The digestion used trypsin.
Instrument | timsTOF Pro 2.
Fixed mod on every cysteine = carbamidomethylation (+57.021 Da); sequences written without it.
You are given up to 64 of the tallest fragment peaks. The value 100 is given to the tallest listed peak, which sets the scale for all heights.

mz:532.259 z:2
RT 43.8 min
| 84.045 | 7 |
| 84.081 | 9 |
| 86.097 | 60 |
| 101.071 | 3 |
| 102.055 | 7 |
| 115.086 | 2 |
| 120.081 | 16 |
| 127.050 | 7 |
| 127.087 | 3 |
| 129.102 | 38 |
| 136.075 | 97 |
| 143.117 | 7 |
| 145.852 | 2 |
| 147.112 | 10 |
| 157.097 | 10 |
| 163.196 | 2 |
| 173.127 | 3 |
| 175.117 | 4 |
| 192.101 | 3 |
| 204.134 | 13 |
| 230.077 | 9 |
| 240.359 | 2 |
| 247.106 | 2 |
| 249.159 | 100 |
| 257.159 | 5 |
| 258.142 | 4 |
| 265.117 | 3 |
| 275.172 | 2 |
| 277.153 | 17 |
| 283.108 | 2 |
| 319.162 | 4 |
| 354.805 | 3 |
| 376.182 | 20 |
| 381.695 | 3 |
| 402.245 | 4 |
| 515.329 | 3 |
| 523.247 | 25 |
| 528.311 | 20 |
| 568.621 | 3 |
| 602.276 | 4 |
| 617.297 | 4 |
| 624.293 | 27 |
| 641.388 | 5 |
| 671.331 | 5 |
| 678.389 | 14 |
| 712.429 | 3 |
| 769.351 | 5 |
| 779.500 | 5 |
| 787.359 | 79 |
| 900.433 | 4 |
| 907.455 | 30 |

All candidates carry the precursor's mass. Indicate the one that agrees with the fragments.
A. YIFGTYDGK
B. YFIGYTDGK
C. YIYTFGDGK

YIYTFGDGK, choice C.

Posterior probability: 99%
Ion assignments:
ion	m/z
y1	147.112
y2	204.134
y3	319.162
y4	376.182
y5	523.247
y6	624.293
y7	787.359
y8	900.433
b2	277.153
y1-H2O	129.102
y7-H2O	769.351
a2	249.159
GDG internal	230.077
YT-H2O internal	247.106
YT internal	265.117
imm K-NH3	84.081
imm L/I	86.097
imm F	120.081
imm Y	136.075